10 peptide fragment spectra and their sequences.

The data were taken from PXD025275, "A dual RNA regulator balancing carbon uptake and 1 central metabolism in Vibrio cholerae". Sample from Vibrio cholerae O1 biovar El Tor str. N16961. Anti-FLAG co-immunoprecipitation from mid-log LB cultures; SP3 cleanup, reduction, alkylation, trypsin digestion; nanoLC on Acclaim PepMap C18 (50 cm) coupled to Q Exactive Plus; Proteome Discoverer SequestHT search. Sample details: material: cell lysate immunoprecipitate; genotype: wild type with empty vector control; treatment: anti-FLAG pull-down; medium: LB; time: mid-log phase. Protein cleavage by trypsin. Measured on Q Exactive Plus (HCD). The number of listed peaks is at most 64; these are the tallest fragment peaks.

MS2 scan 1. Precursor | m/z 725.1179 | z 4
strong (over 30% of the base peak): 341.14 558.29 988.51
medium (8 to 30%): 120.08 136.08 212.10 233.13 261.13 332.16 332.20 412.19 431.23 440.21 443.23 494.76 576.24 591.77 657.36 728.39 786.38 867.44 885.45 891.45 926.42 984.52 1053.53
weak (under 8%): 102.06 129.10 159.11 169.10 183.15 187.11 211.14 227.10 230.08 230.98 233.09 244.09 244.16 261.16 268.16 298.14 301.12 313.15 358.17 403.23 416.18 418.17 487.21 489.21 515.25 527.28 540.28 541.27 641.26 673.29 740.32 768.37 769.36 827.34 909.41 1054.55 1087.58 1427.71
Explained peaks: 102.06 is imm E; 129.10 is y1-H2O; 136.08 is imm Y; 169.10 is AP internal; 183.15 is PL-CO internal; 187.11 is VS internal; 211.14 is PL internal; 212.10 is PN internal; 227.10 is PE internal; 230.08 is ND internal; 233.09 is b2; 244.09 is NE internal; 261.16 is y2; 268.16 is AVP internal; 332.20 is y3; 341.14 is PNE internal; 358.17 is TGQA internal; 416.18 is SVND internal; 418.17 is b4; 431.23 is VPYA internal; 440.21 is PNEV internal; 443.23 is y4-H2O; 489.21 is b5; 494.76 is y9²⁺; 540.28 is y5-H2O; 558.29 is y5; 576.24 is b6; 657.36 is y6; 673.29 is b7; 728.39 is y7; 768.37 is b8-H2O; 786.38 is b8; 867.44 is b9-H2O; 885.45 is b9; 891.45 is y8; 984.52 is b10; 988.51 is y9; 1053.53 is b11-H2O; 1087.58 is y10; 1427.71 is y13
First choice: MTGQASPLVVSVNDAPNEVPYAVPEANK (prob. 0.99)
Modifications: none | Intensity explained: 78% | Taxon: Vibrio cholerae

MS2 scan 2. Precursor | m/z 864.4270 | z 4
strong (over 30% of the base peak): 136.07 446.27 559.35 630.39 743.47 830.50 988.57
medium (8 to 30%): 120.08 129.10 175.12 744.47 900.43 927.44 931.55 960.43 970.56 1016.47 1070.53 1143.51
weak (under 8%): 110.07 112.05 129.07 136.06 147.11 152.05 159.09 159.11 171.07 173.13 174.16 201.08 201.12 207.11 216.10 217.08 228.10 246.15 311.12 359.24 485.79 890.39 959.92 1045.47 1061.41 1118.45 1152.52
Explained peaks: 110.07 is imm H; 129.07 is GA internal; 136.07 is imm Y; 173.13 is TV-CO internal; 175.12 is y1; 201.12 is TV internal; 216.10 is AGS internal; 217.08 is b2; 246.15 is y2; 359.24 is y3; 446.27 is y4; 485.79 is y10-H2O²⁺; 559.35 is y5; 630.39 is y6; 743.47 is y7; 830.50 is y8; 931.55 is y9; 959.92 is b17²⁺; 970.56 is y10-H2O; 988.57 is y10; 1016.47 is b18²⁺; 1061.41 is b9; 1070.53 is b31³⁺; 1118.45 is b10; 1143.51 is b22-H2O²⁺; 1152.52 is b22²⁺
First choice: SETQNHNSYGKPVEM[+15.9949]TVIGAGSYGTSLAISLAR (prob. 0.90)
Modifications: oxidation on M15 | Intensity explained: 77% | Taxon: Vibrio cholerae

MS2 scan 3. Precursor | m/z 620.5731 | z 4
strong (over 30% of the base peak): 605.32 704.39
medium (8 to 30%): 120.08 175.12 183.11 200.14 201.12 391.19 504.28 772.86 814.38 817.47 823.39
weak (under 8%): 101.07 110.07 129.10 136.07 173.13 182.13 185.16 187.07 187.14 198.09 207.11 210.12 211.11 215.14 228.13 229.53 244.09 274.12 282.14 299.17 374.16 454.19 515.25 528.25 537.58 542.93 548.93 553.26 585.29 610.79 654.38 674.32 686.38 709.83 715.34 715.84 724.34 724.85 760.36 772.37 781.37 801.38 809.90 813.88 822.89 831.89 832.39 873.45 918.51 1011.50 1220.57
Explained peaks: 101.07 is a1; 110.07 is imm H; 120.08 is imm F; 173.13 is VT-CO internal; 175.12 is y1; 183.11 is VT-H2O internal; 187.07 is AD internal; 187.14 is TI-CO internal; 200.14 is a2; 201.12 is VT internal; 210.12 is b2-H2O; 211.11 is b2-NH3; 215.14 is TI internal; 228.13 is b2; 244.09 is ADG internal; 282.14 is b3-NH3; 299.17 is b3; 374.16 is y3-NH3; 391.19 is y3; 454.19 is b5-NH3; 504.28 is y4; 553.26 is b6-NH3; 585.29 is b12-NH3²⁺; 605.32 is y5; 686.38 is y6-H2O; 704.39 is y6; 715.34 is b14-H2O²⁺; 715.84 is b14-NH3²⁺; 772.37 is b15-H2O²⁺; 772.86 is b15-NH3²⁺; 781.37 is b15²⁺; 817.47 is y7; 822.89 is b16-H2O²⁺; 823.39 is b16-H2O²⁺ iso1; 831.89 is b16²⁺; 832.39 is b16²⁺ iso1; 873.45 is b9-H2O; 918.51 is y8; 1011.50 is b10-NH3
First choice: QVADGVAHIHASFNNTIVTITDR (prob. 0.90)
Modifications: none | Intensity explained: 85% | Taxon: Vibrio cholerae

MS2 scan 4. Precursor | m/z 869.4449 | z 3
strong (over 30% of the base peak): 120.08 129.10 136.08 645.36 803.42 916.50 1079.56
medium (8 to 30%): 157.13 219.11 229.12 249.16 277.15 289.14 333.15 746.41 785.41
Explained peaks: 120.08 is imm F; 129.10 is y1-H2O; 136.08 is imm Y; 219.11 is b2; 249.16 is LY-CO internal; 277.15 is LY internal; 333.15 is b3; 645.36 is y7; 746.41 is y8; 785.41 is y9-H2O; 803.42 is y9; 916.50 is y10; 1079.56 is y11
First choice: AFNVQGEDHIVGFLYLGTPGTTAAK (prob. 0.90)
Modifications: none | Intensity explained: 93% | Taxon: Vibrio cholerae

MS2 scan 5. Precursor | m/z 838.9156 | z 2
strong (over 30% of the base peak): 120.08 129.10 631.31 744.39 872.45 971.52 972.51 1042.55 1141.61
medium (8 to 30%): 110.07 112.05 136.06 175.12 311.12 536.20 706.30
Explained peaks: 120.08 is imm F; 175.12 is y1; 536.20 is b5; 631.31 is y5; 706.30 is b7; 744.39 is y6; 872.45 is y7; 971.52 is y8; 1042.55 is y9; 1141.61 is y10
First choice: FSDGEVAVQINENVR (prob. 0.99)
Modifications: none | Intensity explained: 77% | Taxon: Vibrio cholerae

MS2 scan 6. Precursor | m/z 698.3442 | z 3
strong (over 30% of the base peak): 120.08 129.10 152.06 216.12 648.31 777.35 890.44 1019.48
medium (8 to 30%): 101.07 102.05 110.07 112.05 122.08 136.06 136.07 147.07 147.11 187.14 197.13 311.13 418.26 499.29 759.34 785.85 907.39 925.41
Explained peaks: 101.07 is a1; 102.05 is imm E; 129.10 is y1-H2O; 147.11 is y1; 418.26 is y4; 648.31 is y6; 759.34 is b7; 777.35 is y7; 890.44 is y8; 1019.48 is y9
First choice: QLTEETGTTIEIEDDGTIK (prob. 0.90)
Modifications: none | Intensity explained: 54% | Taxon: Vibrio cholerae

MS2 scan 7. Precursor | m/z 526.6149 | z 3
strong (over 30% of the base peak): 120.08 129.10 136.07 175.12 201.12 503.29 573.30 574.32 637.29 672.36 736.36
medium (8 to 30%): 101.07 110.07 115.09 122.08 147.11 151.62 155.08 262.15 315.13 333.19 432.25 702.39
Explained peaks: 101.07 is imm Q; 115.09 is a2; 136.07 is imm Y; 175.12 is y1; 315.13 is AEN internal; 333.19 is y3; 432.25 is y4; 503.29 is y5; 574.32 is y6; 702.39 is y7
First choice: AAENLYLTQAAVSAR (prob. 0.90)
Modifications: none | Intensity explained: 39% | Taxon: Vibrio cholerae

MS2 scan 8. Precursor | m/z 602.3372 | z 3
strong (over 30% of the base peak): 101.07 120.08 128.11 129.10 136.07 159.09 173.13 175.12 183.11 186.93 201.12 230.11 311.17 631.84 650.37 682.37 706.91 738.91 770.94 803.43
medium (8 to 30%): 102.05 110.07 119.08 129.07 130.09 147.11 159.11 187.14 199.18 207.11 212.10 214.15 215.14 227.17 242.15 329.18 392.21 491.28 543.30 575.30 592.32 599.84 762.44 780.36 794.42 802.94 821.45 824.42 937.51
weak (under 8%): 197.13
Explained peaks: 101.07 is imm Q; 102.05 is imm E; 173.13 is a2; 175.12 is y1; 183.11 is b2-H2O; 201.12 is b2; 311.17 is b3-H2O; 329.18 is b3; 543.30 is y10-CH4SO²⁺; 575.30 is y10²⁺; 599.84 is y11-CH4SO²⁺; 631.84 is y11²⁺; 650.37 is y12-CH4SO²⁺; 682.37 is y12²⁺; 706.91 is y13-CH4SO²⁺; 738.91 is y13²⁺; 770.94 is y14-CH4SO²⁺; 794.42 is y14-NH3²⁺; 802.94 is y14²⁺
First choice: VTQLTLSSM[+15.9949]LAEAIRR (prob. 0.90)
Modifications: oxidation on M9 | Intensity explained: 49% | Taxon: Vibrio cholerae

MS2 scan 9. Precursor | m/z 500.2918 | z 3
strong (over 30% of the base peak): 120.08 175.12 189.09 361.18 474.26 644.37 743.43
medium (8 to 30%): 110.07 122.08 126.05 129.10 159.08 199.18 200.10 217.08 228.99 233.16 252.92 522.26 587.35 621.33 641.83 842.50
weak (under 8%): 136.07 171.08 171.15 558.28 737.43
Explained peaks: 159.08 is b2; 175.12 is y1; 200.10 is AQ internal; 361.18 is y3; 474.26 is y4; 558.28 is b6; 587.35 is y5; 644.37 is y6; 743.43 is y7; 842.50 is y8
First choice: GTTAQVVVVGLIGER (prob. 0.99)
Modifications: none | Intensity explained: 56% | Taxon: Vibrio cholerae

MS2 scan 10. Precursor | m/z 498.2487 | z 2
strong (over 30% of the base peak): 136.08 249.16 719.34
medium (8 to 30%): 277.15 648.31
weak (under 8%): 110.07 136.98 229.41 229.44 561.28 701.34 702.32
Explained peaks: 136.08 is imm Y; 249.16 is a2; 277.15 is b2; 561.28 is y5; 648.31 is y6; 701.34 is y7-H2O; 702.32 is y7-NH3; 719.34 is y7
First choice: YIASSNANR (prob. 0.90)
Modifications: none | Intensity explained: 92% | Taxon: Vibrio cholerae